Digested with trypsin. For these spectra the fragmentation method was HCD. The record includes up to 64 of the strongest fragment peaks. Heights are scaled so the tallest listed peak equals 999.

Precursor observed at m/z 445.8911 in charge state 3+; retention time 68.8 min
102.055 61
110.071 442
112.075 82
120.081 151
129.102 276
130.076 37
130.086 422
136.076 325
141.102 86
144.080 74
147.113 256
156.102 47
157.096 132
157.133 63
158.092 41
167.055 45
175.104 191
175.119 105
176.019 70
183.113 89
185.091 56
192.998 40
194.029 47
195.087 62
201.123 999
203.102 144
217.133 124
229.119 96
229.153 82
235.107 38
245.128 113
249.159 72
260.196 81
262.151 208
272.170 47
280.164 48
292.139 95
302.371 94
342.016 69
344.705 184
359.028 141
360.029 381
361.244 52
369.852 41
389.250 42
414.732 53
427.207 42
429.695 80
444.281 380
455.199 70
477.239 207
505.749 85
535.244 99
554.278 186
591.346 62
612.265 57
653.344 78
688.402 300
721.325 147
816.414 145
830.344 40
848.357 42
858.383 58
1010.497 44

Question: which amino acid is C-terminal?
Lysine (K).

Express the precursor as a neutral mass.
Taking the proton mass 1.00728 off the m/z and then multiplying by 3 gives 1334.651 Da.

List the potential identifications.
DLPGHYYETLK
Conf.: 0.99

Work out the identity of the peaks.
imm(E): 102.055
imm(H): 110.071
y1-H2O: 129.102
y1-NH3: 130.086
imm(Y): 136.076
y1: 147.113
internal GH: 195.087
a2: 201.123
b2: 229.119
y2: 260.196
internal PGH: 292.139
y3: 361.244
y9^3+: 369.852
internal PGHY: 455.199
y7^2+: 477.239
y8^2+: 505.749
y9^2+: 554.278
y5: 653.344
y6: 816.414
y8: 1010.497